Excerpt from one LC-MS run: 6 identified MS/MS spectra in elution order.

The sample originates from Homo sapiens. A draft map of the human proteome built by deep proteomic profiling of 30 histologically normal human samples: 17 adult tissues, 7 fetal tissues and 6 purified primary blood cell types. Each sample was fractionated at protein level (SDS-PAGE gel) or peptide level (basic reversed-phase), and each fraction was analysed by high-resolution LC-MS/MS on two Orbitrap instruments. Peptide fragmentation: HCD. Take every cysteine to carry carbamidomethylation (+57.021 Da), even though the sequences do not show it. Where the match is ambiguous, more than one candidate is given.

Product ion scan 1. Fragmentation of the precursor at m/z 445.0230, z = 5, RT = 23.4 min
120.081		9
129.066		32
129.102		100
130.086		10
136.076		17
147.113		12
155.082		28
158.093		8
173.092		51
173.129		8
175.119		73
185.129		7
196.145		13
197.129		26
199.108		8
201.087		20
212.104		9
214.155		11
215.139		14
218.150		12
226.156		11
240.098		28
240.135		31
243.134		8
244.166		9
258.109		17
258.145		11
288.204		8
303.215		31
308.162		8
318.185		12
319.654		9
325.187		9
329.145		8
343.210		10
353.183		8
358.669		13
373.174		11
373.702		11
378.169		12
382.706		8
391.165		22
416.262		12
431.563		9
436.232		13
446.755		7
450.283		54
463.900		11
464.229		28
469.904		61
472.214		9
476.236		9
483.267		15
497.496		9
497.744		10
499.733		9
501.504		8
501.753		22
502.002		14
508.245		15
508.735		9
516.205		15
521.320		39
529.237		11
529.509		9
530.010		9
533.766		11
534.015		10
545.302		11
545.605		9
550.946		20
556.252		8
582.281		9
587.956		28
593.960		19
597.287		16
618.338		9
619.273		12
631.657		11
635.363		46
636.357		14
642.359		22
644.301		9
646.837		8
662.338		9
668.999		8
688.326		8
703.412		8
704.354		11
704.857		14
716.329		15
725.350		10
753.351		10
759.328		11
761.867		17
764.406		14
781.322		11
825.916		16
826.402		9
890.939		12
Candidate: AEQIEKDDREDKENAFKR - confident, 99%
Modifications: none
Elemental formula: C92H149N29O35
Residues whose order the peaks leave open: A1-E2, R9-D11
Peaks accounted for: y1 = 175.119 | y2 = 303.215 | y3 = 450.283 | y4 = 521.320 | y5 = 635.363 | y5²⁺ = 318.185 | y6 = 764.406 | y6²⁺ = 382.706 | y7²⁺ = 446.755 | y10²⁺ = 646.837 | y10³⁺ = 431.563 | y11²⁺ = 704.354 | y11³⁺ = 469.904 | y12²⁺ = 761.867 | y12³⁺ = 508.245 | y13²⁺ = 825.916 | y13³⁺ = 550.946 | y14³⁺ = 593.960 | y15³⁺ = 631.657 | b2 = 201.087 | b3 = 329.145 | y1-NH3 = 158.093 | y5-NH3 = 618.338 | y6-H2O²⁺ = 373.702 | y12-NH3²⁺ = 753.351 | a2 = 173.092 | int EKD = 373.174 | int DDRE = 516.205 | immonium F = 120.081 | y11²⁺ 13C = 704.857

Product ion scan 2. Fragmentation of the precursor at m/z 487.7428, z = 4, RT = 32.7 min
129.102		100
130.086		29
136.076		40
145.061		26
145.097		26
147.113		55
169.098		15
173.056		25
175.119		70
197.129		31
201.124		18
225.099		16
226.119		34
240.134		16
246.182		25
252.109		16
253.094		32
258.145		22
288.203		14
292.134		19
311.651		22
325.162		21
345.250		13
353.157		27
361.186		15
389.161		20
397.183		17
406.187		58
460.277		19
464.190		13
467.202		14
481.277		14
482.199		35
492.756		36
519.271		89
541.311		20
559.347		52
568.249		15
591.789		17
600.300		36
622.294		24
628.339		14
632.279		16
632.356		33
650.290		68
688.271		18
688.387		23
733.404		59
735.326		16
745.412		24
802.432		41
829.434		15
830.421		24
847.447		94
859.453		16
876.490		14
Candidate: TADHGPAVSGAHNTIICAR - confident, 99%
Modifications: only the fixed ones
Elemental formula: C80H130N28O27S
Residues whose order the peaks leave open: T1-G5, P6-A7, S9-A11, C17-A18
Peaks accounted for: y1 = 175.119 | y3 = 406.187 | y4 = 519.271 | y5 = 632.356 | y6 = 733.404 | y7 = 847.447 | y8²⁺ = 492.756 | y11²⁺ = 600.300 | b5 = 482.199 | b7 = 650.290 | y3-NH3 = 389.161 | y7-H2O = 829.434 | y7-NH3 = 830.421 | y11-NH3²⁺ = 591.789 | b5-H2O = 464.190 | b7-H2O = 632.279 | a2 = 145.097 | a7 = 622.294 | int SG = 145.061 | int PA = 169.098 | int DH-CO = 225.099 | int GPA = 226.119 | int AVS-H2O = 240.134 | int HN = 252.109 | int DH = 253.094 | int AVS = 258.145 | int HNT = 353.157

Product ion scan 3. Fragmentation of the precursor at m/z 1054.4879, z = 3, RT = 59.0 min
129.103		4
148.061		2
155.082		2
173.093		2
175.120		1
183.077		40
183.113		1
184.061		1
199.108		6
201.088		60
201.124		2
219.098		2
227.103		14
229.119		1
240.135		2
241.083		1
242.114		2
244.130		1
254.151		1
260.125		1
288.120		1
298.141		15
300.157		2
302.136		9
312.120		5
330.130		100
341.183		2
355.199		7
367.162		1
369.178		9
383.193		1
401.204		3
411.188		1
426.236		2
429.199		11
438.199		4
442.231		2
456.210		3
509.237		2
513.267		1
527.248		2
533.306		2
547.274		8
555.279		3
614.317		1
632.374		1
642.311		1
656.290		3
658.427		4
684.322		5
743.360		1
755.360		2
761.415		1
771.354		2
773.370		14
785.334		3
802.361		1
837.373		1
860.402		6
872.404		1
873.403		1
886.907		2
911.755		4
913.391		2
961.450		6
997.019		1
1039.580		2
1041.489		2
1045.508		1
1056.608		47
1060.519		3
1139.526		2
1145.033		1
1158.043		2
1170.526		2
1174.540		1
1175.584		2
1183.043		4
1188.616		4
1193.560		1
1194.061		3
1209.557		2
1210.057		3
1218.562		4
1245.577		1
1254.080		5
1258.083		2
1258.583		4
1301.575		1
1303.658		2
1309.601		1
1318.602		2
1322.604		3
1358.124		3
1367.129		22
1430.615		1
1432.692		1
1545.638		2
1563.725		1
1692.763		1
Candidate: (ac)-SAEVPEAASAEEQKEMEDKVTSPEKAEEA - confident, 99%
Modifications: acetylation on the N-terminus
Elemental formula: C130H209N33O56S
Residues whose order the peaks leave open: S1-A2, A10-K14, E17-D18, P23-E24, K25-E27, E28-A29
Peaks accounted for: y2 = 219.098 | y5 = 547.274 | y7 = 773.370 | y8 = 860.402 | y9 = 961.450 | y10 = 1060.519 | y11 = 1188.616 | y13 = 1432.692 | y14 = 1563.725 | y15 = 1692.763 | y20²⁺ = 1139.526 | y21²⁺ = 1183.043 | y22²⁺ = 1218.562 | y23²⁺ = 1254.080 | y24²⁺ = 1318.602 | y25²⁺ = 1367.129 | b2 = 201.088 | b3 = 330.130 | b4 = 429.199 | y7-H2O = 755.360 | y21-NH3²⁺ = 1174.540 | y22-H2O²⁺ = 1209.557 | y22-NH3²⁺ = 1210.057 | y23-NH3²⁺ = 1245.577 | y24-H2O²⁺ = 1309.601 | y25-H2O²⁺ = 1358.124 | b2-H2O = 183.077 | b3-H2O = 312.120 | b4-H2O = 411.188 | a2 = 173.093 | a3 = 302.136 | a4 = 401.204 | int VT-H2O = 183.113 | int PE-CO = 199.108 | int VT = 201.124 | int PE = 227.103 | int EV = 229.119 | int DK = 244.130 | int SAE = 288.120 | int PEA = 298.141 | int AEV = 300.157 | int PEK = 355.199 | int PEAA = 369.178 | int PEKA = 426.236 | int SPEK = 442.231 | int PEAAS = 456.210 | int PEAASA = 527.248 | int PEKAE = 555.279 | int PEKAEE = 684.322

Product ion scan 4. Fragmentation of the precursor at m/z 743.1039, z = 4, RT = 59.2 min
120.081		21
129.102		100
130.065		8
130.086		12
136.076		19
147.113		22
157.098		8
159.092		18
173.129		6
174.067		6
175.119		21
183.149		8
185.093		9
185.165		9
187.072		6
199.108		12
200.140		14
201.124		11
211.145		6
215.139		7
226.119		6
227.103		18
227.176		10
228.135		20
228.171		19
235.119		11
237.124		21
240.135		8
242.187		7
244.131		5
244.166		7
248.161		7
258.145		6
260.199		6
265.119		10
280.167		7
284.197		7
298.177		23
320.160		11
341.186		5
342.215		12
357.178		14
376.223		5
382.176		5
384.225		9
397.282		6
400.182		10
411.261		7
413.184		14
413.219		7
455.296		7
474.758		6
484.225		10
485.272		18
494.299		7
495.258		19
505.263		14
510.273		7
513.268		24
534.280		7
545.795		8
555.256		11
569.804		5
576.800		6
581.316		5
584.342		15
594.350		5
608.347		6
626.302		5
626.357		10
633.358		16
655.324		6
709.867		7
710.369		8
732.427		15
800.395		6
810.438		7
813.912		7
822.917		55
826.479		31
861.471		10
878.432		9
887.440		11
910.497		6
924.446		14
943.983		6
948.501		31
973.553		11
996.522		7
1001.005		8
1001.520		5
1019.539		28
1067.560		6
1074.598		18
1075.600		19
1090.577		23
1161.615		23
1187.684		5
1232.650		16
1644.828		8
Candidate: (carb)-PWCGHCKNLEPEWAAAASEVKEQTK - confident, 99%
Modifications: carbamylation on the N-terminus
Elemental formula: C128H193N37O41S2
Residues whose order the peaks leave open: P1-C6, P11-E12
Peaks accounted for: y1 = 147.113 | y2 = 248.161 | y3 = 376.223 | y4 = 505.263 | y5 = 633.358 | y6 = 732.427 | y7 = 861.471 | y8 = 948.501 | y8²⁺ = 474.758 | y9 = 1019.539 | y9²⁺ = 510.273 | y10 = 1090.577 | y10²⁺ = 545.795 | y11 = 1161.615 | y11²⁺ = 581.316 | y12 = 1232.650 | y13²⁺ = 709.867 | y15 = 1644.828 | y15²⁺ = 822.917 | y16²⁺ = 887.440 | y17²⁺ = 943.983 | y18²⁺ = 1001.005 | y19³⁺ = 710.369 | y1-H2O = 129.102 | y1-NH3 = 130.086 | y4-H2O²⁺ = 244.131 | y9-H2O = 1001.520 | y15-H2O²⁺ = 813.912 | y16-H2O²⁺ = 878.432 | int NLE = 357.178 | int PEW = 413.184 | int KNLE = 485.272 | int PEWAA = 555.256 | immonium W = 159.092

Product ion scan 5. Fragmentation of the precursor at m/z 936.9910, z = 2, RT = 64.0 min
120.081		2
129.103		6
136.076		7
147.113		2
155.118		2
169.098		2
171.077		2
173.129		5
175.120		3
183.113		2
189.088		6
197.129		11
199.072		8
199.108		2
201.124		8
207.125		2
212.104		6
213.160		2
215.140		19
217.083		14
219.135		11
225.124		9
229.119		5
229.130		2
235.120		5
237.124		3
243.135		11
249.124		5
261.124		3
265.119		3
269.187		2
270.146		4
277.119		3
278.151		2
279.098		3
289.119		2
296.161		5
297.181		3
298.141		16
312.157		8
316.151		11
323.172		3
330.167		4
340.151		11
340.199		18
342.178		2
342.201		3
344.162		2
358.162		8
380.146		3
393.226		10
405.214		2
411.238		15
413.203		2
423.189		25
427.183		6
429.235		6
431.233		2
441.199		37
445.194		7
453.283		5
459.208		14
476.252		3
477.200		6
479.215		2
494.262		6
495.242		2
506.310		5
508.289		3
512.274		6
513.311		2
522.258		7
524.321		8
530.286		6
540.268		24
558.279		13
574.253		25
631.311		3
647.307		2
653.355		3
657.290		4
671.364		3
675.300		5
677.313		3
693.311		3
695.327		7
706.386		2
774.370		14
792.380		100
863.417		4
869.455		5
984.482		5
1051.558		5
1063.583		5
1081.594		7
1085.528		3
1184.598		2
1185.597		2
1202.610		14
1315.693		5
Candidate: EIDTVLPNKAPPTYDTV - confident, 99%
Modifications: none
Elemental formula: C84H133N19O29
Residues whose order the peaks leave open: E1-I2, P7-K9, P12-D15, T16-V17
Peaks accounted for: y2 = 219.135 | y6 = 695.327 | y7 = 792.380 | y8 = 863.417 | y11 = 1202.610 | y12 = 1315.693 | b2 = 243.135 | b3 = 358.162 | b4 = 459.208 | b5 = 558.279 | b6 = 671.364 | b10 = 1081.594 | y2-H2O = 201.124 | y3-H2O = 316.151 | y4-H2O = 479.215 | y6-H2O = 677.313 | y7-H2O = 774.370 | y11-H2O = 1184.598 | b2-H2O = 225.124 | b3-H2O = 340.151 | b4-H2O = 441.199 | b5-H2O = 540.268 | b6-H2O = 653.355 | b10-H2O = 1063.583 | a2 = 215.140 | a3 = 330.167 | a5 = 530.286 | int AP = 169.098 | int DT-CO = 189.088 | int DT-H2O = 199.072 | int PT = 199.108 | int PN = 212.104 | int VL = 213.160 | int DT = 217.083 | int ID = 229.119 | int TY-CO = 237.124 | int TY = 265.119 | int PPT-H2O = 278.151 | int YD = 279.098 | int PPT = 296.161 | int PNK = 340.199 | int TYD = 380.146 | int PNKA = 411.238 | int IDTV = 429.235 | int LPNK = 453.283 | int PTYD = 477.200 | int PNKAP = 508.289 | int PPTYD = 574.253 | int PPTYDT = 675.300 | immonium Y = 136.076 | y11-H2O 13C = 1185.597

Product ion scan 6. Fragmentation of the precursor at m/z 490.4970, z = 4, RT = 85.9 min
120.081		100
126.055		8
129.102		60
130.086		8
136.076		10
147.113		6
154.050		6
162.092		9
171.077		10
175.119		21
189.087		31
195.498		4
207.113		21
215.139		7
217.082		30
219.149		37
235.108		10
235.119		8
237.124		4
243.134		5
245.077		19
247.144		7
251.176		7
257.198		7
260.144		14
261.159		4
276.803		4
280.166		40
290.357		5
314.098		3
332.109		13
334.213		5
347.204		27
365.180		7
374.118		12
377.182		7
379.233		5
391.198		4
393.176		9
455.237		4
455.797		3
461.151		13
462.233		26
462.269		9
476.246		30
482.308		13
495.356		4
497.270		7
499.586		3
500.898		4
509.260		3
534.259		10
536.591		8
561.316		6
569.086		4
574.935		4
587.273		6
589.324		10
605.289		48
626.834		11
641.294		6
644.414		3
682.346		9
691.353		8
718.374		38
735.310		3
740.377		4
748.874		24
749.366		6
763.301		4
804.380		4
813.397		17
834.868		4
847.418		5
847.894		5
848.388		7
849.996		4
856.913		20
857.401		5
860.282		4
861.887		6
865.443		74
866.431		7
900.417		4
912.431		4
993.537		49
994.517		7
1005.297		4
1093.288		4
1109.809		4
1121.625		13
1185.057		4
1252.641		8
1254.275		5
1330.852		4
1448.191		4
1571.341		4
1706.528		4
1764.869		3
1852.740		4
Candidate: VFSEDEMKKFLEEATR - confident, 99%
Modifications: none
Elemental formula: C86H135N21O29S
Residues whose order the peaks leave open: V1-F2, D5-E6, A14-T15
Peaks accounted for: y1 = 175.119 | y3 = 347.204 | y4 = 476.246 | y5 = 605.289 | y6 = 718.374 | y7 = 865.443 | y8 = 993.537 | y8²⁺ = 497.270 | y9 = 1121.625 | y9²⁺ = 561.316 | y10²⁺ = 626.834 | y12²⁺ = 748.874 | y12³⁺ = 499.586 | y13²⁺ = 813.397 | y14²⁺ = 856.913 | b2 = 247.144 | y5-H2O = 587.273 | a2 = 219.149 | int SE-CO = 189.087 | int FS-CO = 207.113 | int LE-CO = 215.139 | int SE = 217.082 | int FS = 235.108 | int LE = 243.134 | int ED = 245.077 | int KK = 257.198 | int MK = 260.144 | int FL = 261.159 | int SED-H2O = 314.098 | int SED = 332.109 | int EDE = 374.118 | int SEDE = 461.151 | immonium F = 120.081